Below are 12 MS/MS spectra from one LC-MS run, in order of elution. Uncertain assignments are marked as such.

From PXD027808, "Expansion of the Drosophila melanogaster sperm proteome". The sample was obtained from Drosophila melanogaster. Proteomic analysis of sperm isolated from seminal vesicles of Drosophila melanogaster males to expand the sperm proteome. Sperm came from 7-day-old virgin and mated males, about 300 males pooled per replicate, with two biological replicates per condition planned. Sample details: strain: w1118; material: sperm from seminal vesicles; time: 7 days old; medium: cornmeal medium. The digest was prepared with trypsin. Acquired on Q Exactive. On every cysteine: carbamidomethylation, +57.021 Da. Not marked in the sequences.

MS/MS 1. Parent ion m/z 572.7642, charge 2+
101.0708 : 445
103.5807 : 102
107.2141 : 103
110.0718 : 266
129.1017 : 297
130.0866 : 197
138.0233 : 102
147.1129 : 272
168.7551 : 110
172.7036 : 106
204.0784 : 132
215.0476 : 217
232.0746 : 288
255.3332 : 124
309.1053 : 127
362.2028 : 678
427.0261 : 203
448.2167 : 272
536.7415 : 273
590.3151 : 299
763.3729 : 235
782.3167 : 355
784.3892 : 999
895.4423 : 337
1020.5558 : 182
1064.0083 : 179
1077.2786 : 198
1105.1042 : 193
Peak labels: y1 at 147.1129; y4 at 362.2028; y6 at 590.3151; y8 at 784.3892; y10^2+ at 536.7415; b2 at 232.0746; b7 at 782.3167; y1-18 at 129.1017; y1-17 at 130.0866; y9-17 at 895.4423; y9-17^2+ at 448.2167; a2 at 204.0784; Q immonium at 101.0708; H immonium at 110.0718
Proposed peptide: ACQGHLDSGAK as its M+1 isotope
Match confidence: confident
Theoretical neutral mass: 1142.5139 Da | Cleavages seen: 6 of 10 | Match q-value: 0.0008

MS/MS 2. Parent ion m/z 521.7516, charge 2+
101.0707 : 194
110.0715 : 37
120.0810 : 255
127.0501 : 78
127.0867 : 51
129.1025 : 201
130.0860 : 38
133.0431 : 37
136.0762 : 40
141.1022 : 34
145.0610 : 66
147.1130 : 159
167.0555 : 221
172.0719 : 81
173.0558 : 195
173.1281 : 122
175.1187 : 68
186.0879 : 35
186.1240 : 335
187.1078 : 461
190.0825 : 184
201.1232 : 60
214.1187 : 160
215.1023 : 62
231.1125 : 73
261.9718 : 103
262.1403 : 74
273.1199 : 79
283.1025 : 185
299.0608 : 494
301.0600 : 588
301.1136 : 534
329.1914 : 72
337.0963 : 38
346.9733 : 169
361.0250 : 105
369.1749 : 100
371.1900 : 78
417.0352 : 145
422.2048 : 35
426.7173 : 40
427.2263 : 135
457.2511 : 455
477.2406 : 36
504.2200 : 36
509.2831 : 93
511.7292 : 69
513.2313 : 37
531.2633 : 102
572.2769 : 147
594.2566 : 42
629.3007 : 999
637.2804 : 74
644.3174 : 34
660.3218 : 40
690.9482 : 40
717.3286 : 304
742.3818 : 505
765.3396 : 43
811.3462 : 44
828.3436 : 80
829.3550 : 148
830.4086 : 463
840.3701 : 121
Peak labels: y1 at 175.1187; y3 at 329.1914; y4 at 457.2511; y5 at 572.2769; y6 at 629.3007; y7 at 742.3818; b2 at 173.0558; b3 at 301.1136; y8-18^2+ at 426.7173; b3-18 at 283.1025; a2 at 145.0610; a3 at 273.1199; parent-17^2+ at 513.2313; Q immonium at 101.0707
Proposed peptide: N[Deamidated]GQIGDQGPR
Match confidence: confident
Theoretical neutral mass: 1041.4839 Da | Precursor error: +4.5 ppm | Cleavages seen: 7 of 9 | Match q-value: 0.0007

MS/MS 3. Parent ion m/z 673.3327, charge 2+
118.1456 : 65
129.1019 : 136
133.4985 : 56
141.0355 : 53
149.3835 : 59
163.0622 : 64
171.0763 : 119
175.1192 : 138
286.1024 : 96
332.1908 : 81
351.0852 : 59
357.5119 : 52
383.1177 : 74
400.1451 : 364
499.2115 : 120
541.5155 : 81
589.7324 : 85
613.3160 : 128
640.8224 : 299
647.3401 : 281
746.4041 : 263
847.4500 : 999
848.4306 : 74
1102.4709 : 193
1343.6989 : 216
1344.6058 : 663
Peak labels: y3 at 332.1908; y6 at 647.3401; y7 at 746.4041; y8 at 847.4500; b2 at 171.0763; b3 at 286.1024; b4 at 400.1451; b5 at 499.2115; y1-18 at 129.1019; b4-17 at 383.1177
Proposed peptide: [Delta:H(2)C(2)]-SGDNVTVSVENAK
Match confidence: probable
Theoretical neutral mass: 1344.6521 Da | Precursor error: -0.9 ppm | Cleavages seen: 7 of 12 | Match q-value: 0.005

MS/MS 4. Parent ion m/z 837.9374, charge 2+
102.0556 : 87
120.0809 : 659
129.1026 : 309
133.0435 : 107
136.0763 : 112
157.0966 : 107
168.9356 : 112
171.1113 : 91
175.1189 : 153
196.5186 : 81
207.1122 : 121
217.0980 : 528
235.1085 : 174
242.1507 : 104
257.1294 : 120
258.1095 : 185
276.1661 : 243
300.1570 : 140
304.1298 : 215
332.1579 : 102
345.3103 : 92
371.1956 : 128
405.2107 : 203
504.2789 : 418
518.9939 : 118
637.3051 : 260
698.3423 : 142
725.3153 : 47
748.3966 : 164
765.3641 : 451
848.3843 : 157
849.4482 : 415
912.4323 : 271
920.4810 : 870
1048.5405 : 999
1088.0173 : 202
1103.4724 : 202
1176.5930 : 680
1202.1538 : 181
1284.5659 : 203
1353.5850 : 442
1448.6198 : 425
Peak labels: y1 at 175.1189; y2 at 276.1661; y3 at 405.2107; y4 at 504.2789; y6 at 748.3966; y7 at 849.4482; y8 at 920.4810; y9 at 1048.5405; y10 at 1176.5930; b2 at 171.1113; b3 at 300.1570; b4 at 371.1956; int GEA at 258.1095; int ATM at 304.1298; E immonium at 102.0556
Proposed peptide: LGEAQQQATMIVETR
Match confidence: probable
Theoretical neutral mass: 1673.8407 Da | Precursor error: +11.7 ppm | Cleavages seen: 12 of 14 | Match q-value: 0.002

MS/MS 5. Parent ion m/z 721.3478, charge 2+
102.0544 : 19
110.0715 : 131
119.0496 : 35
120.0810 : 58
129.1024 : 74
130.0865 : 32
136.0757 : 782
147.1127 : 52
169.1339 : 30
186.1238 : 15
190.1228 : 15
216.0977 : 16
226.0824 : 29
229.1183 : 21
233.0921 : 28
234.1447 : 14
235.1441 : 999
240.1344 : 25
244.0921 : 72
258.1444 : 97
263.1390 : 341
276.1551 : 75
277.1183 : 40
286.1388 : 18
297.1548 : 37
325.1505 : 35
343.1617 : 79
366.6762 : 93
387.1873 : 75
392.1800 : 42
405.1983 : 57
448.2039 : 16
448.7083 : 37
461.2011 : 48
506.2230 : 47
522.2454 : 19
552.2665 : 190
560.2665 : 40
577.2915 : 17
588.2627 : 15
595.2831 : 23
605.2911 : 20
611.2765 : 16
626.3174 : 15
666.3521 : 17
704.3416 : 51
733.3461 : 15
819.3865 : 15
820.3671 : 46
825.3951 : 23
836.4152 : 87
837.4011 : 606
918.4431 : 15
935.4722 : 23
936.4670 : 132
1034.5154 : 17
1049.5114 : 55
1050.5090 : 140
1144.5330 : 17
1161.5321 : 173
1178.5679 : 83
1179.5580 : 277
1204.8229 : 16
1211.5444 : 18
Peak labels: y1 at 147.1127; y2 at 276.1551; y3 at 405.1983; y4 at 552.2665; y7 at 837.4011; y8 at 936.4670; y9 at 1050.5090; y10 at 1179.5580; b2 at 263.1390; b3 at 392.1800; b4 at 506.2230; b5 at 605.2911; y1-18 at 129.1024; y1-17 at 130.0865; y2-18 at 258.1444; y3-18 at 387.1873; y7-18 at 819.3865; y7-17 at 820.3671; y10-18 at 1161.5321; b5-17 at 588.2627; a2 at 235.1441; int EN-28 at 216.0977; int EN-18 at 226.0824; int VE at 229.1183; int EN at 244.0921; int FE at 277.1183; int N[Deamidated]GI at 286.1388; int VEN-18 at 325.1505; int VEN at 343.1617; E immonium at 102.0544; F immonium at 120.0810; Y immonium at 136.0757
Proposed peptide: YVENVN[Deamidated]GIFEEK
Match confidence: probable
Theoretical neutral mass: 1440.6773 Da | Precursor error: +2.6 ppm | Cleavages seen: 8 of 11 | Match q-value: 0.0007

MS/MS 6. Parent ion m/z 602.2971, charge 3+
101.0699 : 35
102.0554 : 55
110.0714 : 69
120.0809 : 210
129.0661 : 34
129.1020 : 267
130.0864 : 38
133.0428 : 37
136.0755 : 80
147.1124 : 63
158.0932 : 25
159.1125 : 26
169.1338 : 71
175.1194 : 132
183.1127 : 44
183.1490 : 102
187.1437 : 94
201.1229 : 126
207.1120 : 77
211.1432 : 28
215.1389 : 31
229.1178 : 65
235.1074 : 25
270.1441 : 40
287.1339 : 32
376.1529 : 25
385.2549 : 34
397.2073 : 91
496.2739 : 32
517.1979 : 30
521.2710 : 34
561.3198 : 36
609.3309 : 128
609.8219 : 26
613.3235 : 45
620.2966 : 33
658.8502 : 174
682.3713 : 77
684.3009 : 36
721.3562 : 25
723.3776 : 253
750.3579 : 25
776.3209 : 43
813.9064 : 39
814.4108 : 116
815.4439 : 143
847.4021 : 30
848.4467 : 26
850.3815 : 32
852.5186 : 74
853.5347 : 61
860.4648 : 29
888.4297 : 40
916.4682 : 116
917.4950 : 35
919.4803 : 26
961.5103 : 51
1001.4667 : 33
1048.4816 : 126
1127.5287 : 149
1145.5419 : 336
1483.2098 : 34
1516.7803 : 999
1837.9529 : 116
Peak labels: y1 at 147.1124; y3 at 397.2073; y4 at 496.2739; y6 at 682.3713; y8 at 916.4682; b7 at 776.3209; y1-18 at 129.1020; y1-17 at 130.0864; F immonium at 120.0809; C(cam) immonium at 133.0428; Y immonium at 136.0755
Proposed peptide: KTVN[Deamidated]DCGISFSVVYSK
Match confidence: likely

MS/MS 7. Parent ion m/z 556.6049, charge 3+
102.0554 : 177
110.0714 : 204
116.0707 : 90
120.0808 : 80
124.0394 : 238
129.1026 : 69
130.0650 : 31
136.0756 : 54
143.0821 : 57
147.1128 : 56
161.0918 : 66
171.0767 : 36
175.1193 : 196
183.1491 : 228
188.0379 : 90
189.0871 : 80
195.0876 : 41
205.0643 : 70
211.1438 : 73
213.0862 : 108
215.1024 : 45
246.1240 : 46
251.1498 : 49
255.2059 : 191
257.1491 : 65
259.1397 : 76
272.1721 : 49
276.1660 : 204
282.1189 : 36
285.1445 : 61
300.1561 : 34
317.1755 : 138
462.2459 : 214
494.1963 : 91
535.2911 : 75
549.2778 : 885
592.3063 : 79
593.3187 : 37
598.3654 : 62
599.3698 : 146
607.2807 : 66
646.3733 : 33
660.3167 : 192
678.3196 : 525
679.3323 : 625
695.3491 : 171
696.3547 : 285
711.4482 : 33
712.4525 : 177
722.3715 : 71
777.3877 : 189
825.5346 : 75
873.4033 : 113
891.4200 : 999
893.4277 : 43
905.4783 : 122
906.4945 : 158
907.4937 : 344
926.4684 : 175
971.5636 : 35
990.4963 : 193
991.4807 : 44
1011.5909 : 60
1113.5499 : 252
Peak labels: y1 at 175.1193; y2 at 276.1660; y3 at 462.2459; y4 at 549.2778; y5 at 678.3196; y6 at 777.3877; b2 at 285.1445; b4 at 535.2911; b5 at 592.3063; b8 at 891.4200; b9 at 990.4963; y2-17 at 259.1397; y5-18 at 660.3167; b8-18 at 873.4033; a2 at 257.1491; int HG at 195.0876; int PD at 213.0862; int DV at 215.1024; int LH at 251.1498; int HGS at 282.1189; E immonium at 102.0554; H immonium at 110.0714
Proposed peptide: [Acetyl]-LELHGSPDVESWTR
Match confidence: probable
Theoretical neutral mass: 1666.7951 Da | Precursor error: -1.3 ppm | Cleavages seen: 9 of 13 | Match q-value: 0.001

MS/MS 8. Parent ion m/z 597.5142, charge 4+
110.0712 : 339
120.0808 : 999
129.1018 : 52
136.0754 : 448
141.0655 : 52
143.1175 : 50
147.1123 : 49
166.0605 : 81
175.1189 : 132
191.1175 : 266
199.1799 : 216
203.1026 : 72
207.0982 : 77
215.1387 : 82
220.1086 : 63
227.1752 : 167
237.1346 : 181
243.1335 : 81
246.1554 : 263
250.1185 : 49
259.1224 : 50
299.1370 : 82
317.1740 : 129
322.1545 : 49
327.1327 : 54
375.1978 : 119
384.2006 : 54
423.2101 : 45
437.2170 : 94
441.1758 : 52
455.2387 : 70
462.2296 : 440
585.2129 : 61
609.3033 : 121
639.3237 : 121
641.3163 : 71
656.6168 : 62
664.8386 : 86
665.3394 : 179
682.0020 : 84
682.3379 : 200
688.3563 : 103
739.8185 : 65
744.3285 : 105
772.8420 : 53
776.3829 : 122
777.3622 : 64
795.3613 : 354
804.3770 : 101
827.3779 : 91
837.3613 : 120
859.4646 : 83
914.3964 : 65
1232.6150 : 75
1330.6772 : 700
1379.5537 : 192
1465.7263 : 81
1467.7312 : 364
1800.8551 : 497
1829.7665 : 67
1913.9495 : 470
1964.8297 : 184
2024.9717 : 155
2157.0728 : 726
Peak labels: none
Proposed peptide: no confident match

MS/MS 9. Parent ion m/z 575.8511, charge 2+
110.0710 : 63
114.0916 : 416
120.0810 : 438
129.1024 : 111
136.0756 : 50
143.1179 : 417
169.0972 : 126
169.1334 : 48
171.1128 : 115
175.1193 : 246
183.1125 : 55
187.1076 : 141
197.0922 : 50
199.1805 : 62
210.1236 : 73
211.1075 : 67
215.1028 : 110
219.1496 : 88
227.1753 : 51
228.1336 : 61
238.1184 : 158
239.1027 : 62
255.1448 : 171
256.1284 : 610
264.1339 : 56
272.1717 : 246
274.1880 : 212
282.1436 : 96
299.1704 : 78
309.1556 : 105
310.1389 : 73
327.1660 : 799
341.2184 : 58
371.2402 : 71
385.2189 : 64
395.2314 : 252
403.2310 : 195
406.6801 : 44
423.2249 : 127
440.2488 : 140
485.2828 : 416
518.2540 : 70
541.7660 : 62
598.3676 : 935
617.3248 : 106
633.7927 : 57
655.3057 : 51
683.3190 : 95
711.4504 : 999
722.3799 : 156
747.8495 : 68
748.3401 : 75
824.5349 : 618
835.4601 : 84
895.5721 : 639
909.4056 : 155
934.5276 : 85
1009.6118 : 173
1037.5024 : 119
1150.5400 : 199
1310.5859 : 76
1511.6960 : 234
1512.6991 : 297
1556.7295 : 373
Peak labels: y1 at 175.1193; y2 at 272.1717; y3 at 371.2402; y4 at 485.2828; y5 at 598.3676; y6 at 711.4504; y7 at 824.5349; y8 at 895.5721; y9 at 1009.6118; b2 at 256.1284; b3 at 327.1660; b4 at 440.2488; y2-17 at 255.1448; b2-18 at 238.1184; b2-17 at 239.1027; b3-18 at 309.1556; b3-17 at 310.1389; b4-17 at 423.2249; a1 at 114.0916; a2 at 228.1336; a3 at 299.1704; int LL-28 at 199.1805; int LL at 227.1753; int LIN at 341.2184
Proposed peptide: [Acetyl]-VNALLINVPR
Match confidence: likely

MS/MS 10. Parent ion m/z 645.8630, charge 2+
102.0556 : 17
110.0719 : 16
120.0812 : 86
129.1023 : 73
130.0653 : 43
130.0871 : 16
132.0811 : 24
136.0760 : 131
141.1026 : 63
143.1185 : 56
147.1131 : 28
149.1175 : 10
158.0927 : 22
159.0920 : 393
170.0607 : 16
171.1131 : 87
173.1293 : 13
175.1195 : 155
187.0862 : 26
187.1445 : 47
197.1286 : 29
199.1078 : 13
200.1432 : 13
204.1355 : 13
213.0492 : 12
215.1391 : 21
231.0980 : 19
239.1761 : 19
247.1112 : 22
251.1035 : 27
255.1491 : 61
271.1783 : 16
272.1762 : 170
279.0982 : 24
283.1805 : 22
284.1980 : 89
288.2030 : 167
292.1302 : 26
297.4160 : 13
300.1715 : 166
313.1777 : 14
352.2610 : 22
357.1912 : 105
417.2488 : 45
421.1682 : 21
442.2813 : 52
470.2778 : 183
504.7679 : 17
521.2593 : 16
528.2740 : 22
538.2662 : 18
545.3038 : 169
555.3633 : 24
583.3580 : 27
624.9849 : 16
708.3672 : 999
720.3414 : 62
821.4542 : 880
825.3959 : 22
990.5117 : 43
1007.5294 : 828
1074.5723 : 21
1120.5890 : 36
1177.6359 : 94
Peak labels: y1 at 175.1195; y2 at 288.2030; y3 at 417.2488; y4 at 545.3038; y5 at 708.3672; y6 at 821.4542; y7 at 1007.5294; y9 at 1177.6359; b2 at 171.1131; b3 at 284.1980; b4 at 470.2778; b5 at 583.3580; y1-17 at 158.0927; y2-17 at 271.1783; y4-17 at 528.2740; y7-17 at 990.5117; a2 at 143.1185; a4 at 442.2813; a5 at 555.3633; int IW-28 at 272.1762; int YQ at 292.1302; int IW at 300.1715; int GIW at 357.1912; E immonium at 102.0556; Y immonium at 136.0760; W immonium at 159.0920
Proposed peptide: LGIWLYQELR
Match confidence: possible
Alternatives: LGIWIYQELR, possible

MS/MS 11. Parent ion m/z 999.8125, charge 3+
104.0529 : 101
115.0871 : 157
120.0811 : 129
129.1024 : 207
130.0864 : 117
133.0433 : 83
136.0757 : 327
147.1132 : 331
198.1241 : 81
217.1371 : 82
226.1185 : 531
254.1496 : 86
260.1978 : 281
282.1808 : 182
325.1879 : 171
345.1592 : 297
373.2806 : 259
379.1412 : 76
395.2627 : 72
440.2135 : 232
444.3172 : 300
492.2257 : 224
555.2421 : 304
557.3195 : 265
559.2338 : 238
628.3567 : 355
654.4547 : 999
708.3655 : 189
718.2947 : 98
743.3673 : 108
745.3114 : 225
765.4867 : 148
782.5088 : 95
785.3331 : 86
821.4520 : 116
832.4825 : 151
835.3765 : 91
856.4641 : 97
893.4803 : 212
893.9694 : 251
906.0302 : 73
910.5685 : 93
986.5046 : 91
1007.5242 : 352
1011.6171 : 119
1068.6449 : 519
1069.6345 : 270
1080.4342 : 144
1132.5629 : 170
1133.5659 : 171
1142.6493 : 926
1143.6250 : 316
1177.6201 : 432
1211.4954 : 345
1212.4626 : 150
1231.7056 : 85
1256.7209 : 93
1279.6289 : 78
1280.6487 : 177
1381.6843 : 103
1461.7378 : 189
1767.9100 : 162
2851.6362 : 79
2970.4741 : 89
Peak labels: y1 at 147.1132; y2 at 260.1978; y3 at 373.2806; y4 at 444.3172; y6 at 654.4547; y7 at 782.5088; y8 at 910.5685; y9 at 1011.6171; y10 at 1068.6449; y11 at 1231.7056; y13 at 1461.7378; y16^2+ at 893.4803; b3 at 345.1592; b4 at 492.2257; b7 at 835.3765; b9 at 1080.4342; b10 at 1211.4954; y1-18 at 129.1024; y1-17 at 130.0864; y7-17 at 765.4867; y16-18 at 1767.9100; int PQ-28 at 198.1241; int PQ at 226.1185; int PIA at 282.1808; int PQV at 325.1879; int ACF at 379.1412; int PIAL at 395.2627; int PQVD at 440.2135; int PQVDD at 555.2421; M immonium at 104.0529; F immonium at 120.0811; C(cam) immonium at 133.0433; Y immonium at 136.0757
Proposed peptide: IACFIDDMNMPQVDDYGTQQPIALLK as its M+1 isotope
Match confidence: confident
Theoretical neutral mass: 2995.4130 Da | Cleavages seen: 16 of 25 | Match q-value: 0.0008

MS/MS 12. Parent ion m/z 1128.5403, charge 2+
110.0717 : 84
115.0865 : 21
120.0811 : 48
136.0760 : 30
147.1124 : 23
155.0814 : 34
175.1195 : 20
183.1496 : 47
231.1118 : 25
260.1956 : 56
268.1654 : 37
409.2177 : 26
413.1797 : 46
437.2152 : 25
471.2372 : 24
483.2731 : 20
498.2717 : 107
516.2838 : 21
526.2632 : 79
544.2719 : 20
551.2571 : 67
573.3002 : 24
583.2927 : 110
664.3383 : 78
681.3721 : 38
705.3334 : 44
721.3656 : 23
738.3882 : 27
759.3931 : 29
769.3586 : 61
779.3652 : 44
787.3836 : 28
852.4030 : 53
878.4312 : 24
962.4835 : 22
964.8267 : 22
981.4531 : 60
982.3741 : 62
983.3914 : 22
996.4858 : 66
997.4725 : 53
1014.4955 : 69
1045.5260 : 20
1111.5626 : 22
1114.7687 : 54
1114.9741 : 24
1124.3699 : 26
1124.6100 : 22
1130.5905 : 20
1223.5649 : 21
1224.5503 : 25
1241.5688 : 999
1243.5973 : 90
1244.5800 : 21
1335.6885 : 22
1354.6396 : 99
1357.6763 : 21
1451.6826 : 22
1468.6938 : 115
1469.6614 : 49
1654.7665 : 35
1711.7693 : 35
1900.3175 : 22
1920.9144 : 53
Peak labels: y1 at 147.1124; y2 at 260.1956; y6 at 705.3334; y7 at 852.4030; y8 at 981.4531; y10 at 1241.5688; y11 at 1354.6396; y12 at 1468.6938; y13 at 1654.7665; y14 at 1711.7693; b5 at 544.2719; b7 at 787.3836; b9 at 1014.4955; b10 at 1111.5626; y10-18 at 1223.5649; y10-17 at 1224.5503; y12-17 at 1451.6826; b4-18 at 413.1797; b5-18 at 526.2632; b6-18 at 583.2927; b7-18 at 769.3586; b9-18 at 996.4858; b9-17 at 997.4725; int GP at 155.0814; int GPL at 268.1654; int PLGWNI at 681.3721; F immonium at 120.0811; Y immonium at 136.0760
Proposed peptide: EFGPLGWNIPYEFNESDLK as its M+1 isotope
Match confidence: confident
Theoretical neutral mass: 2254.0582 Da | Cleavages seen: 11 of 18 | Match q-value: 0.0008